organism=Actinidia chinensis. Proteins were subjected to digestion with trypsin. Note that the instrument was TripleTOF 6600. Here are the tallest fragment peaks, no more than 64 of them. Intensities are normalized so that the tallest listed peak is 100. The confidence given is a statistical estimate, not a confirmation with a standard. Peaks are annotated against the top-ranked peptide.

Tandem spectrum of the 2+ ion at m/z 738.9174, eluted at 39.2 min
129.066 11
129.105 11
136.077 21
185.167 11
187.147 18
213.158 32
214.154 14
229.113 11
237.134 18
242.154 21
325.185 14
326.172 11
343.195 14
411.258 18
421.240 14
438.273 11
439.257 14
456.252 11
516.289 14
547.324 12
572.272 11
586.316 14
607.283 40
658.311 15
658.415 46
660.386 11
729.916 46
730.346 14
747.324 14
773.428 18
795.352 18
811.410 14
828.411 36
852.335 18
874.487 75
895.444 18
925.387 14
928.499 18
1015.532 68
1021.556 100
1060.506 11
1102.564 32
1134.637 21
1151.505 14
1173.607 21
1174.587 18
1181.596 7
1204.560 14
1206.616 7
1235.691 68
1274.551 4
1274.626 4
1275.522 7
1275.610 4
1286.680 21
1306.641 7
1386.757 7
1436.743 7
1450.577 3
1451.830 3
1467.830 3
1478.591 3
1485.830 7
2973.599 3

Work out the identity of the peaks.
658.415 y6 | 773.428 y7 | 874.487 y8 | 1021.556 y9 | 1134.637 y10 | 1235.691 y11 | 242.154 b2 | 343.195 b3 | 325.185 b3-H2O | 326.172 b3-NH3 | 438.273 b4-H2O | 439.257 b4-NH3 | 586.316 b5-NH3 | 214.154 a2 | 729.916 parent-H2O²⁺

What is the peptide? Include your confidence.
1. QLTIFTDPTLSLK: firm

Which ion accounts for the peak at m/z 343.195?
At m/z 343.195: b3, corresponding to the first 3 residues (QLT), charge 1+.

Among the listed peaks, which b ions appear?
b2 and b3.

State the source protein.
BEACH domain-containing protein (CEY00_Acc14608, A0A2R6QSA9), residues 2952 to 2964.